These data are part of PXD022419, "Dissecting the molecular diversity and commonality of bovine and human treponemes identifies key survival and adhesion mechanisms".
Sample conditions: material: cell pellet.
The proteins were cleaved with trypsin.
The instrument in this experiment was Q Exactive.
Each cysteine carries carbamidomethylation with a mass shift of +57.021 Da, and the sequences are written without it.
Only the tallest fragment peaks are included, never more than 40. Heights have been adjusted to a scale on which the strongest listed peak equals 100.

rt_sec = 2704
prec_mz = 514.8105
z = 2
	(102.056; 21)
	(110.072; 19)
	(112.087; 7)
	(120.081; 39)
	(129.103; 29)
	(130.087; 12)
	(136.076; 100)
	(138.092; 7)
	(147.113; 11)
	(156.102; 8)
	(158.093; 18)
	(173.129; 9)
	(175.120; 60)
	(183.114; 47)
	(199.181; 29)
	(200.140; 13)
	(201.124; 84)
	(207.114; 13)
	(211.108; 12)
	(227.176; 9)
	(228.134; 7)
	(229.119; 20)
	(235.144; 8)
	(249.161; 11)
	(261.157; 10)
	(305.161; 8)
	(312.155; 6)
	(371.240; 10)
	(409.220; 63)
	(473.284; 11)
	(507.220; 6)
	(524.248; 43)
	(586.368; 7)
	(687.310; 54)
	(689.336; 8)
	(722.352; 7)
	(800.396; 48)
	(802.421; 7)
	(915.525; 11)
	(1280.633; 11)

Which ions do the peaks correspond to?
{"175.120": "y1+", "473.284": "y4+", "586.368": "y5+", "915.525": "y8+", "201.124": "b2+", "158.093": "y1-NH3+", "183.114": "b2-H2O+", "312.155": "b3-H2O+", "173.129": "a2+", "102.056": "imm(E)", "112.087": "imm(R-NH3)"}

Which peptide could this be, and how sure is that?
ISELLLGQR (near certain, 99%)
Probable second peptide in the scan: EVLYDSFR (2+, m/z 514.76): b2+ 229.119, y3+ 409.220, y4+ 524.248, y5+ 687.310, y6+ 800.396